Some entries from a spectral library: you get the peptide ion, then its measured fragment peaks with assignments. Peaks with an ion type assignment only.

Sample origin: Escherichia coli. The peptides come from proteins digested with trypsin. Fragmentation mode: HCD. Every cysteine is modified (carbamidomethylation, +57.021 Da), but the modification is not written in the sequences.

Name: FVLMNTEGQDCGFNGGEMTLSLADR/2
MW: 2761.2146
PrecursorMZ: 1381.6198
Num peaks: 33
175.119 48 y1+
216.098 9 int(NT)
219.150 27 a2+
247.144 52 b2+
290.145 27 y2+
359.176 12 int(LMN)
360.228 50 b3+
361.183 53 y3+
474.269 34 y4+
561.300 100 y5+
605.308 9 b5+
674.387 35 y6+
689.332 7 b6-NH3+
706.356 8 b6+
775.436 41 y7+
818.386 11 b7-NH3+
906.472 30 y8+
1003.456 11 b9-NH3+
1020.476 8 b9+
1035.516 11 y9+
1092.536 21 y10+
1149.559 51 y11+
1246.577 8 y12-NH3+
1263.601 43 y12+
1410.664 13 y13+
1411.656 15 y13+ 13C
1467.689 29 y14+
1468.687 38 y14+ 13C
1627.725 25 y15+
1870.800 7 y17+
1927.818 27 y18+
1928.831 54 y18+ 13C
2056.898 9 y19+
Posterior probability: 0.99